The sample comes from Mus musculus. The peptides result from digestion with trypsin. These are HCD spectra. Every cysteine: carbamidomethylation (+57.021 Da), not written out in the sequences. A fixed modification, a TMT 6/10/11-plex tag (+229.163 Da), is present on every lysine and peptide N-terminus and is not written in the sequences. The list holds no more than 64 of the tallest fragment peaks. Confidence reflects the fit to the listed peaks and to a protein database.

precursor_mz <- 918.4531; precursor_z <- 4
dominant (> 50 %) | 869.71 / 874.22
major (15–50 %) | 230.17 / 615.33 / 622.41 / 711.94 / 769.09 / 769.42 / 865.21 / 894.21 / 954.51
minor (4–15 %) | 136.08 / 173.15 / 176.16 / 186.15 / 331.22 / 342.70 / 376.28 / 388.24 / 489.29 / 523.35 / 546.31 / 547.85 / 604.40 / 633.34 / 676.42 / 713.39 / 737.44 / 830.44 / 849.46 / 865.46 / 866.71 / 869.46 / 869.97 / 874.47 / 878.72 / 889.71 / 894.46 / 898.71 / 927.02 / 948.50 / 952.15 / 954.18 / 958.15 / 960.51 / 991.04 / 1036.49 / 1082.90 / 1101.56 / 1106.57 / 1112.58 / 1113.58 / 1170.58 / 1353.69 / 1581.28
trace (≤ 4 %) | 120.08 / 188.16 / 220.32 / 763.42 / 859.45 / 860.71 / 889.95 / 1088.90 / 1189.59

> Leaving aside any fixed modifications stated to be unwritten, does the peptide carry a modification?
Yes, the peptide is modified: phosphorylation on S5 and phosphorylation on S11.

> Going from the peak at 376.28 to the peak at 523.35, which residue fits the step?
The peaks are 147.07 apart, matching phenylalanine (F) with residue mass 147.07.

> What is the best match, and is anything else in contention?
1. TGTGS(ph)PFAGNS(ph)PAREGEQDAGSLKDVFK [98%]

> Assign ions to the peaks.
376.28 is y1; 523.35 is y2; 622.41 is y3; 737.44 is y4; 547.85 is y5++; 604.40 is y6++; 676.42 is y8++; 711.94 is y9++; 991.04 is y14++; 769.09 is y17+++; 331.22 is b1; 388.24 is b2; 489.29 is b3; 546.31 is b4; 615.33 is b5-H3PO4; 859.45 is b7-H3PO4; 1101.56 is b10-H3PO4; 120.08 is immonium F; 230.17 is intact tag; 769.42 is y17+++ isotope